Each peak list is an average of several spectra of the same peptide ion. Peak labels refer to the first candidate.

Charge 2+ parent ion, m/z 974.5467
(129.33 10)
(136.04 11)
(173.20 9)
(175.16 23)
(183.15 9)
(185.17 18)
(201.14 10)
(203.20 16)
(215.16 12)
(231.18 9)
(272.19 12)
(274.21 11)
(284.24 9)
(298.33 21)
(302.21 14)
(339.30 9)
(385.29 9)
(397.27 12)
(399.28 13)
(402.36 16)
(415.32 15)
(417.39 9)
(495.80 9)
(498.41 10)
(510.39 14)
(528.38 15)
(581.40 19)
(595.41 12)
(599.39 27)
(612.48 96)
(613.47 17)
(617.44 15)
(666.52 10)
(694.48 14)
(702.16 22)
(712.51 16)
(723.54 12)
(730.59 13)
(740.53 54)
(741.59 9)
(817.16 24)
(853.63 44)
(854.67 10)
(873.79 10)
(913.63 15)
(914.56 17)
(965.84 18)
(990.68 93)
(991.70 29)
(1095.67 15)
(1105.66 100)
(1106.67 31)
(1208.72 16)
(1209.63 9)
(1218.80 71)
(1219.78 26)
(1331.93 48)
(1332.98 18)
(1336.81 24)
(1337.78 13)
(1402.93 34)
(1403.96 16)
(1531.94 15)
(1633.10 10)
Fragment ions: 274.21: y2, 402.36: y3, 612.48: y5, 740.53: y6, 853.63: y7, 990.68: y8, 495.80: y8^2+, 1105.66: y9, 1218.80: y10, 1331.93: y11, 666.52: y11^2+, 1402.93: y12, 702.16: y12^2+, 1531.94: y13, 1633.10: y14, 817.16: y14^2+, 873.79: y15^2+, 203.20: b2, 417.39: b4, 617.44: b6, 730.59: b7, 1095.67: b10, 1208.72: b11, 1336.81: b12, 385.29: y3-NH3, 498.41: y4-NH3, 595.41: y5-NH3, 723.54: y6-NH3, 185.17: b2-H2O, 298.33: b3-H2O, 399.28: b4-H2O, 528.38: b5-H2O, 599.39: b6-H2O, 712.51: b7-H2O, 175.16: a2 or y1, 965.84: precursor-H2O^2+, 613.47: y5 isotope, 741.59: y6 isotope, 854.67: y7 isotope, 991.70: y8 isotope, 1106.67: y9 isotope, 1209.63: b11 isotope, 1219.78: y10 isotope, 1332.98: y11 isotope, 1337.78: b12 isotope, 1403.96: y12 isotope
Peptide call: TTLTEALIDHLQPIQVR (near certain)
Mods: none | Order taken from the database: P13-I14, V16-R17

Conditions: The sample comes from Zea mays. Method used for fragmentation: HCD. Fragment tolerance: 0.5 m/z.